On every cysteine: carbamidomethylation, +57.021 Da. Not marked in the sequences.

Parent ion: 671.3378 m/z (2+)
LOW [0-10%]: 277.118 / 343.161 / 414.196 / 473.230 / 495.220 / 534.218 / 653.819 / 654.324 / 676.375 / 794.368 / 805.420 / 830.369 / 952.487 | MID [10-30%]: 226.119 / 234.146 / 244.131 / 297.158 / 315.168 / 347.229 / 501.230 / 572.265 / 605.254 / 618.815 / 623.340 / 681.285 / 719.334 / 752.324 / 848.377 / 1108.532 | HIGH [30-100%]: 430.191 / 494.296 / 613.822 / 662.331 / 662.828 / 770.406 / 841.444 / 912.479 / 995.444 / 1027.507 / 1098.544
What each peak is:
  234.146 y2 +SK
  347.229 y3 +I
  494.296 y4 +F
  623.340 y5 +E
  770.406 y6 +F
  841.444 y7 +A
  912.479 y8 +A
  1027.507 y9 +D
  1098.544 y10 +A
  613.822 y11²⁺ +K
  244.131 b2 +DK
  315.168 b3 +A
  430.191 b4 +D
  501.230 b5 +A
  572.265 b6 +A
  719.334 b7 +F
  848.377 b8 +E
  995.444 b9 +F
  1108.532 b10 +I
  226.119 b2-H2O
  297.158 b3-H2O
  830.369 b8-H2O
  662.331 precursor-H2O²⁺
  662.828 precursor-NH3²⁺
  277.118 internal FE
  495.220 internal AFEF
Candidates:
#1 DKADAAFEFISK, 0.99
Modifications: none
Formula: C61H92N14O20
Calculated mass: 1340.6612 Da
Precursor mass error: -0.1 ppm
Share of listed intensity explained: 86%
Bond coverage: 10 of 11
Protein match: Xylose isomerase (xylA, A0A444VT62)
Observed mass: 1340.661 Da

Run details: This sample is of Flavobacterium sp. F52 origin. Cultures harvested at mid-late growth, lysed by boiling in LDS buffer, single SDS-PAGE gel band excised, reduced/alkylated, trypsin digested; nanoLC-ESI-MS/MS on Orbitrap Fusion, 60 min gradient, 25 cm column; MaxQuant LFQ. Experimental condition: strain: DSM2064 (UW101); material: whole cells; medium: minimal A medium with xyloglucan. The digesting enzyme was trypsin. The instrument was Orbitrap Fusion.